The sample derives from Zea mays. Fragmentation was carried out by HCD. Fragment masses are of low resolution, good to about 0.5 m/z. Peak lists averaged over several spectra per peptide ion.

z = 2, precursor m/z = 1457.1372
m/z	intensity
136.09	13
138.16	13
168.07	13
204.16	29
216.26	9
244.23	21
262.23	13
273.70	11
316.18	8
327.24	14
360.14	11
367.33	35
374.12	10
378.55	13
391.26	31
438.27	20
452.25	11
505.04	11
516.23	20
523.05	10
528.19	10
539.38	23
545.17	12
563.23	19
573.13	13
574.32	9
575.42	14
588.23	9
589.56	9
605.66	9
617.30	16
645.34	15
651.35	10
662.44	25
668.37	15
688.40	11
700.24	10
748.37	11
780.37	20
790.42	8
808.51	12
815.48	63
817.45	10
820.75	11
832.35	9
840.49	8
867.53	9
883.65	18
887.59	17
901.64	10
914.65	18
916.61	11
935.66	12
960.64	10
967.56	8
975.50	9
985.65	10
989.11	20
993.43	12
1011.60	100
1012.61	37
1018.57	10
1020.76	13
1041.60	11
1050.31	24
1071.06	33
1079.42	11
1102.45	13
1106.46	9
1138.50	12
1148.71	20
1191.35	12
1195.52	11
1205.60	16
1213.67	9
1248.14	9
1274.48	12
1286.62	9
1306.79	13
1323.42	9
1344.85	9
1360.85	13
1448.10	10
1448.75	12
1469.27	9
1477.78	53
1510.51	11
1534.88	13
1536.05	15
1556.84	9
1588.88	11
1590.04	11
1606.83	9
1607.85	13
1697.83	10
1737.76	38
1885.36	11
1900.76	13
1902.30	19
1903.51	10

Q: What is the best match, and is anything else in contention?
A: VGDFNESTYYMEGNTGHPVFETAYGK
Confidence: 0.99

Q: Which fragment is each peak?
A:
| m/z | ion |
|---|---|
| 1011.60 | y(9) |
| 815.48 | y(7) |
| 1477.78 | y(14) |
| 1737.76 | y(16) |
| 1012.61 | y(9) 13C |
| 367.33 | y(3) |
| 391.26 | a(4) |
| 204.16 | y(2) |
| 662.44 | b(6) |
| 539.38 | y(5) |
| 244.23 | a(3) |
| 438.27 | y(4) |
| 516.23 | b(5)-NH3 |
| 1148.71 | y(10) |
| 914.65 | y(8) |
| 1205.60 | y(11) |
| 668.37 | y(6) |
| 645.34 | b(6)-NH3 |
| 1900.76 | y(17) |
| 1306.79 | y(12) |
| 1607.85 | b(14) |
| 136.09 | immonium Y |
| 1191.35 | y(21)++ |
| 651.35 | y(6)-NH3 |
| 1448.10 | p-H2O++ |
| 985.65 | a(9) |
| 832.35 | b(8)-H2O |
| 1606.83 | y(15) |
| 1248.14 | y(22)++ |

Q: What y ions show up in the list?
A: y2, y3, y4, y5, y6, y7, y8, y9, y10, y11, y12, y14, y15, y16, y17, y21 and y22.